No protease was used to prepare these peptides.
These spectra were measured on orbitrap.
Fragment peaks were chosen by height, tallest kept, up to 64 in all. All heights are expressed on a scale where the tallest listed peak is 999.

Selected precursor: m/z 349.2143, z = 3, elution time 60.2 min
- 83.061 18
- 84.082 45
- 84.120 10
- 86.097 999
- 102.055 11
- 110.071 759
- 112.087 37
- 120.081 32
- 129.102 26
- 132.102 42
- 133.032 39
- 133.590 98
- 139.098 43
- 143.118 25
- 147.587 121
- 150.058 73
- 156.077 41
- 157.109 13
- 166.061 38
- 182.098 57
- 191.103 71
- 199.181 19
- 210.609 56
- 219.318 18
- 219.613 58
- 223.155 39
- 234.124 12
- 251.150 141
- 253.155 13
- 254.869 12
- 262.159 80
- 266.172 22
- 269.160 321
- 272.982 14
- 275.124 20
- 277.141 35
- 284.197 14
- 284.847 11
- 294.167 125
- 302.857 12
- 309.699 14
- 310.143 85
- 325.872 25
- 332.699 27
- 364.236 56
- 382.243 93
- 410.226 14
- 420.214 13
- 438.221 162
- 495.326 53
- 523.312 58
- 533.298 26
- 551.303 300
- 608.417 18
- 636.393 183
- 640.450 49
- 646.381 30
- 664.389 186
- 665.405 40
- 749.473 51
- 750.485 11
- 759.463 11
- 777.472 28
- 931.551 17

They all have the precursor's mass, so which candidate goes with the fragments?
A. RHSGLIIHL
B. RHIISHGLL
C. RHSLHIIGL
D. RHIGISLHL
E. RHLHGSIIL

Select A (RHSGLIIHL).

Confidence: 99%
Fragment matches: y1 +L = 132.102, y2 +H = 269.160, y3 +I = 382.243, y4 +I = 495.326, y5 +L = 608.417, b2 +RH = 294.167, b2^2+ = 147.587, b3^2+ +S = 191.103, b4 +G = 438.221, b4^2+ = 219.613, b5 +L = 551.303, b6 +I = 664.389, b6^2+ = 332.699, b7 +I = 777.472, y2-H2O = 251.150, y3-H2O = 364.236, b2-NH3 = 277.141, b3-H2O^2+ = 182.098, b4-H2O = 420.214, b4-H2O^2+ = 210.609, b5-H2O = 533.298, b6-H2O = 646.381, b7-H2O = 759.463, a2 = 266.172, a4 = 410.226, a6 = 636.393, a7 = 749.473, prec^2+ = 523.312, int(GLI) = 284.197, imm. L/I = 86.097, imm. H = 110.071, imm. R-NH3 = 112.087